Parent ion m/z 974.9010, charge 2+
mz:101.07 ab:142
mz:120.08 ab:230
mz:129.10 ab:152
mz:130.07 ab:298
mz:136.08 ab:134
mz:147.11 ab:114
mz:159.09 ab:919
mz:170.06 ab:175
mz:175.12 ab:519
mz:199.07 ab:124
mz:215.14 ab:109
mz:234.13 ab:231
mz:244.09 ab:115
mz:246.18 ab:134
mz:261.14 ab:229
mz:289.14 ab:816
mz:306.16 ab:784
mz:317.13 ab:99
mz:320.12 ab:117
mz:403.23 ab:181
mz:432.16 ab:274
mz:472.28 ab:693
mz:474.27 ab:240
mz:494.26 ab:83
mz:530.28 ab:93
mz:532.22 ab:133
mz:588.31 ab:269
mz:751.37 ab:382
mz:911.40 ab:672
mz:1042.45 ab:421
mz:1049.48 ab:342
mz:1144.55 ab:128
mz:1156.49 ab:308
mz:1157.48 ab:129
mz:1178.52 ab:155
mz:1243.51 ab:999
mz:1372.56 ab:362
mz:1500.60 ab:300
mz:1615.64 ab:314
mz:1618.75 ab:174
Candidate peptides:
- WFDGAESNMC(+57.02)YNALDR: 99%
Modified residues: carbamidomethylation on C10
Chemical formula: C83H117N23O28S2
Monoisotopic mass: 1947.7880 Da
Matched intensity: 60%
Bond coverage: 12 of 15
From protein: Acetyl-coenzyme A synthetase (Tb08.26A17.430, Q57XD7)
Protein positions: 84-99
Species: Trypanosoma brucei
Precursor neutral mass: 1947.787 Da
Residues whose order the peaks leave open: W1-F2, G4-A5, L14-D15
Fragment ions: {"y(10)": 1243.51, "imm W": 159.09, "a(2)": 306.16, "y(7)": 911.40, "y(1)": 175.12, "y(8)": 1042.45, "y(6)": 751.37, "y(11)": 1372.56, "y(14)": 1615.64, "y(9)": 1156.49, "y(13)": 1500.60, "y(5)": 588.31, "y(4)": 474.27, "imm F": 120.08, "y(3)": 403.23, "imm Y": 136.08, "FDG internal": 320.12, "DGA internal": 244.09}

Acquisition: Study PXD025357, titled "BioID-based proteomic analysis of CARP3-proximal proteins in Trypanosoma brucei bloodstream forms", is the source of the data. Organism(s): Trypanosoma brucei. Experimental condition: material: cells; time: bloodstream form. Peptides were produced with trypsin as the protease. Spectrometer: Q Exactive. Charge deconvolution was applied to those fragments whose charge was readable.